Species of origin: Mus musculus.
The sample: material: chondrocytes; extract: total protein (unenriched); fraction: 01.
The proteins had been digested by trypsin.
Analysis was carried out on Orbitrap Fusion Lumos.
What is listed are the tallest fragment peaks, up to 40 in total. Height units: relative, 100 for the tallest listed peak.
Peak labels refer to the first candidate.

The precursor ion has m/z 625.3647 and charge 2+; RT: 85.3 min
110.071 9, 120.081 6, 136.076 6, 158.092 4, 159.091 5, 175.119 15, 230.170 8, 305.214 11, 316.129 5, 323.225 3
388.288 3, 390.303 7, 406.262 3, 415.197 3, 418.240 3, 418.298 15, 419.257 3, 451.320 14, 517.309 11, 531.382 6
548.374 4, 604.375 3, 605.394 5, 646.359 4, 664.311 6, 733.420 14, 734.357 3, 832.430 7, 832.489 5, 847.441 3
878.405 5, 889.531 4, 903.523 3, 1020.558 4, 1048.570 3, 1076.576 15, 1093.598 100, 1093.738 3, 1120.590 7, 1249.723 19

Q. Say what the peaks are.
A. 158.092: y1-NH3, 159.091: Imm-W, 175.119: y1, 305.214: whole tag, 390.303: a1, 415.197: int WEV, 418.240: y4, 418.298: b1, 517.309: y5, 604.375: b2, 733.420: b3, 832.430: y7, 832.489: b4, 903.523: b5, 1249.723: precursor

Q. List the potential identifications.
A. (tmtpro)-LWEVATAR, 99%

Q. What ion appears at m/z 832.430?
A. The peak at m/z 832.430 belongs to y7, i.e. the last 7 residues (WEVATAR), charge 1+.

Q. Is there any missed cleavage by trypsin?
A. Zero.

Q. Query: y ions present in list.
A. y1, y4, y5 and y7.